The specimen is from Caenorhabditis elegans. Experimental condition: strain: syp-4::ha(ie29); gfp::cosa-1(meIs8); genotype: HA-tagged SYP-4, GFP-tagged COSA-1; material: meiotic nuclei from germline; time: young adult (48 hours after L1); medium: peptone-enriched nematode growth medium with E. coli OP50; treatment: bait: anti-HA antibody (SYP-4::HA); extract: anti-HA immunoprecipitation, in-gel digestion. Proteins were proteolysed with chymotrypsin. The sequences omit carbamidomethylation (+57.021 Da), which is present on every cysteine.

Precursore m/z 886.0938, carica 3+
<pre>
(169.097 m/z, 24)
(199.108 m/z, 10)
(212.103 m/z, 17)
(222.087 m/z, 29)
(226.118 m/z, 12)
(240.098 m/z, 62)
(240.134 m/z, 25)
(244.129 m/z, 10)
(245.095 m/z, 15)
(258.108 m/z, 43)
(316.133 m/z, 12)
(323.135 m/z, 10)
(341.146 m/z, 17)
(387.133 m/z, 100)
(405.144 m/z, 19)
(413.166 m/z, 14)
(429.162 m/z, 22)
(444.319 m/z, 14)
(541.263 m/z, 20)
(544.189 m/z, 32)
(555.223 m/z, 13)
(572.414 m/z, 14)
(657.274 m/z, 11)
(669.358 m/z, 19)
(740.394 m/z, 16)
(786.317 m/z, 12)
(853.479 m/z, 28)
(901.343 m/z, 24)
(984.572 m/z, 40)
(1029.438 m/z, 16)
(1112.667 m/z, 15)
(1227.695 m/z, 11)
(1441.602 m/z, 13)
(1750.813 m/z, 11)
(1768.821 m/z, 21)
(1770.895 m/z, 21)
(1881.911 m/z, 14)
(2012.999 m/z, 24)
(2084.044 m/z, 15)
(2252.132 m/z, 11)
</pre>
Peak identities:
- 169.10: internal PA
- 199.11: internal PT
- 240.10: b2-18
- 240.13: internal PAA
- 244.13: internal DK
- 245.10: internal M(+15.99)P
- 258.11: b2
- 316.13: internal M(+15.99)PA
- 341.15: b3-64
- 387.13: b3-18
- 405.14: b3
- 413.17: internal PEAD
- 429.16: internal PTDD
- 444.32: y4
- 541.26: internal PEADK
- 544.19: internal PTDDD
- 555.22: b5-18
- 572.41: y5
- 657.27: internal PTDDDL
- 669.36: internal PEADKK
- 984.57: y9
- 1112.67: y10
- 1227.70: y11
- 2013.00: y18
- 2084.04: y19
- 2252.13: y21
First choice: EQM(+15.99)PAAPTDDDLEDKPEADKKALL
P(correct): 90%
Molecular formula: C112H182N28O44S
Theoretical neutral mass: 2655.2585 Da
Explained intensity: 72%
From protein: Pleiotropic regulator 1 (plrg-1, G5EEL2)
Protein positions: 10-33
Protein's organism: Caenorhabditis elegans
Stretches of unproven order: E1-Q2, P4-A5, P7-E13, P16-D19, K21-L24